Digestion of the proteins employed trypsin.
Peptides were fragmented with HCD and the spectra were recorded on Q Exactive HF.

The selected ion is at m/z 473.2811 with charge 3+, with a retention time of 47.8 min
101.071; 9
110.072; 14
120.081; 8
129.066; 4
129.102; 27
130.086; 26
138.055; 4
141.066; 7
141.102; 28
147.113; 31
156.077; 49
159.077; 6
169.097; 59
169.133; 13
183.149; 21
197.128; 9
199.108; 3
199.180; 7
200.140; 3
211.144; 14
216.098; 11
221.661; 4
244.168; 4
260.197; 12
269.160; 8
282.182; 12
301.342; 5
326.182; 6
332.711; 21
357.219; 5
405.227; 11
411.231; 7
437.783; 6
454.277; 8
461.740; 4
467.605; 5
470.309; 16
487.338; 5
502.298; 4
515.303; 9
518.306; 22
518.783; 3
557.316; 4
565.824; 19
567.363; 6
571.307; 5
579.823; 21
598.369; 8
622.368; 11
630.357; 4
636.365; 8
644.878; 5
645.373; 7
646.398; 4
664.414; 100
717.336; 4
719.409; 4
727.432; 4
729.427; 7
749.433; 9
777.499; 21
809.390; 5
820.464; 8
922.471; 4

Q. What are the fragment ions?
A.
ion	m/z
y1+	147.11
y2+	260.20
y6+	749.43
y7+	820.46
b4+	470.31
b5+	598.37
b9++	515.30
b10++	579.82
b11++	636.37
y1-H2O+	129.10
y1-NH3+	130.09
b10-NH3++	571.31
parent-NH3+++	467.61
imm. Q	101.07
imm. F	120.08

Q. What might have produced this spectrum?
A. SRLLQAGFRELK, near certain, 99%
Probable co-eluting peptide: APLPLGHIK (2+, m/z 473.30): b2+ 169.10, b3+ 282.18, y4+ 454.28, y5+ 567.36, y6+ 664.41, y7+ 777.50